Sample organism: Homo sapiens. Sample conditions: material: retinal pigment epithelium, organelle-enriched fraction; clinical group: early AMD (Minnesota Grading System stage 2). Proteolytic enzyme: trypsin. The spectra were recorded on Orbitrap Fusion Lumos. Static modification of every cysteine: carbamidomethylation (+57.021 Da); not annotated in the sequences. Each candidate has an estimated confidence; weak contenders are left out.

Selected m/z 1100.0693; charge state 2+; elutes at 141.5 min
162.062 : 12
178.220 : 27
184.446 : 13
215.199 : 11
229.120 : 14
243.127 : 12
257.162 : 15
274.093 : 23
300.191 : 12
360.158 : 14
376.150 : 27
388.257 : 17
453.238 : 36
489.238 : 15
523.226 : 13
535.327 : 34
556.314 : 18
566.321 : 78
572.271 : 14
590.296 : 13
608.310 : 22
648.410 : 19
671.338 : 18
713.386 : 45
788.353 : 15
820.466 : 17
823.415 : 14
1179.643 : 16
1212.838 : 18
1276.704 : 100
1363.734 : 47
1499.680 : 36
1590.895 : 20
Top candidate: FPDYLTVSPPIGDLQVFYK
Assignment confidence: probable
Also possible: none
PTMs: none
Elemental formula: C107H155N21O29
Monoisotopic mass: 2198.1300 Da
Precursor mass error: -2.7 ppm
Matched intensity: 31%
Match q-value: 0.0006
Protein: Arginine--tRNA ligase, cytoplasmic (RARS1, P54136)
Organism: Homo sapiens
Measured neutral mass: 2198.124 Da
Residues the ladder does not order: F1-D3, L5-V7, P10-Q15, V16-K19
Fragment matches: 360.158 = b3; 376.150 = internal-PDY; 489.238 = internal-PDYL; 523.226 = b4; 556.314 = y4; 1179.643 = y10; 1276.704 = y11; 1363.734 = y12